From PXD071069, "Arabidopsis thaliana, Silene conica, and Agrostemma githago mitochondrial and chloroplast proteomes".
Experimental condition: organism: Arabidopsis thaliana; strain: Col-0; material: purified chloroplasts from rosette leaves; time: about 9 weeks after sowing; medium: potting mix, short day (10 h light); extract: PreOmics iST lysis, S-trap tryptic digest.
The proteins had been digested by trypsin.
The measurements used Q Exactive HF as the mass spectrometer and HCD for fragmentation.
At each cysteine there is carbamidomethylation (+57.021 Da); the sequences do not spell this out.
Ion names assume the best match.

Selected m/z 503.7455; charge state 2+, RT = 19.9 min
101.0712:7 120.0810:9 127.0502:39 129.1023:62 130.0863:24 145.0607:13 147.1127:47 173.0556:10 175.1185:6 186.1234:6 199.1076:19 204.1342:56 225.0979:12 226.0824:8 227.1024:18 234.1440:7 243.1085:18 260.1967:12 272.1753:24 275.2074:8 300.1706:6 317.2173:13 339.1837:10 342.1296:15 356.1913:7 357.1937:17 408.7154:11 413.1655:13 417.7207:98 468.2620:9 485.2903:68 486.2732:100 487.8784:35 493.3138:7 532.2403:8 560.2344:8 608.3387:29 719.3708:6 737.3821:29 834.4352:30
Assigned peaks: 147.1127 y1 +K; 275.2074 y2 +K; 493.3138 y4 +AF; 608.3387 y5 +D; 737.3821 y6 +E; 834.4352 y7 +P; 417.7207 y7 2+; 173.0556 b2 +GD; 129.1023 y1-H2O; 130.0863 y1-NH3; 719.3708 y6-H2O; 408.7154 y7-H2O 2+; 145.0607 a2; 342.1296 internal-DPE; 413.1655 internal-PEDA; 560.2344 internal-PEDAF; 120.0810 Imm-F
Proposed peptide: GDPEDAFKK, probability 0.99
PTMs: none
Formula: C44H67N11O16
Theoretical neutral mass: 1005.4767 Da
Mass error: -0.3 ppm
Explained intensity: 45%
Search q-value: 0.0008